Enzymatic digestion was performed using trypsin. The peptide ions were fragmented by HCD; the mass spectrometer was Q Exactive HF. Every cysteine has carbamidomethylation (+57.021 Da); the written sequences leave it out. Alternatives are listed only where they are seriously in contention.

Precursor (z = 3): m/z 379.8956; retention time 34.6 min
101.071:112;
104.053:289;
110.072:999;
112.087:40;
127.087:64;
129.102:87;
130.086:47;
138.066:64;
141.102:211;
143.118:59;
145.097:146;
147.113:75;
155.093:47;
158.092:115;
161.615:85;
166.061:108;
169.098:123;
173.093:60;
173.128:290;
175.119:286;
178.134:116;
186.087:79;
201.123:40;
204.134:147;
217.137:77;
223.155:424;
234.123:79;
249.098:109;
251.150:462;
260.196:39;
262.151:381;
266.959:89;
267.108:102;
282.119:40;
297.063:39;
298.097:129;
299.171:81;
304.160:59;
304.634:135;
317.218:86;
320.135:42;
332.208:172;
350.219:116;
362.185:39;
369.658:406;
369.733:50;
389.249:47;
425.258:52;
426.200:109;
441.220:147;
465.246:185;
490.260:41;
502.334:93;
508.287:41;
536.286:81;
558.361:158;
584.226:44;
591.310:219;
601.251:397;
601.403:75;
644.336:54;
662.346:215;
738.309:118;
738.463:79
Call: TAVQHVILTR - 0.99
Mods: none
Elemental formula: C50H88N16O14
Matched intensity: 26%
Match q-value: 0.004
Measured neutral mass: 1136.665 Da
Order taken from the database: T1-A2, V3-Q4, L8-T9
Peaks accounted for: 101.071 -> immonium Q; 110.072 -> immonium H; 112.087 -> immonium R-NH3; 145.097 -> a2; 158.092 -> y1-NH3; 173.093 -> b2; 175.119 -> y1; 299.171 -> int(AVQ); 350.219 -> int(HVI); 369.733 -> y6(2+); 389.249 -> y3; 502.334 -> y4; 601.403 -> y5; 738.463 -> y6